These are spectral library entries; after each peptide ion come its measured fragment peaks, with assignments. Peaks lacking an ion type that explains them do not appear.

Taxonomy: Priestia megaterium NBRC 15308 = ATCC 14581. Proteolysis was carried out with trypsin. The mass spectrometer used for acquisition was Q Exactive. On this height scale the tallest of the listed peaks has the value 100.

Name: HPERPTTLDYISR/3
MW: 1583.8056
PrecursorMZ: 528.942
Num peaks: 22
110.07 100 imm H
112.09 5 imm R-NH3
136.08 11 imm Y
157.11 2 y1-H2O
158.09 5 y1-NH3
175.12 17 y1
199.11 4 internal PT
227.10 3 internal PE
235.12 3 b2
245.12 5 y2-NH3
262.15 3 y2
375.23 3 y3
383.20 10 internal PER
538.30 33 y4
653.33 8 y5
766.40 2 y6
1029.51 5 b9-H2O
1047.52 2 b9
1065.56 13 y9
1221.66 7 y10
1430.74 4 y12-NH3
1447.75 39 y12
Assignment confidence: 99%

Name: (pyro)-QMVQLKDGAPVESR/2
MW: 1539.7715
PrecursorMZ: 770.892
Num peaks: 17
169.13 7 internal PV-CO
175.12 17 y1
197.13 7 internal PV
228.13 49 internal VQ
242.19 7 internal LK
262.15 49 y2
314.15 18 a3
342.15 38 b3
359.17 18 internal MVQ
470.21 25 b4
527.29 6 y10-H2O^2
570.29 6 y5-NH3
587.32 50 y5
715.37 100 y7
830.40 53 y8
958.49 26 y9
1071.59 13 y10
Assignment confidence: 99%

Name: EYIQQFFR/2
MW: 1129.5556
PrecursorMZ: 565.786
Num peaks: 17
84.04 11 imm E-H2O
86.10 100 imm L/I
101.07 5 imm Q
120.08 32 imm F
136.08 33 imm Y
158.09 5 y1-NH3
175.12 26 y1
242.15 6 internal IQ
265.12 48 a2
275.10 6 b2-H2O
293.11 8 b2
305.16 4 y2-NH3
322.19 13 y2
469.26 15 y3
597.31 14 y4
708.35 9 y5-NH3
725.37 9 y5
Assignment confidence: 99%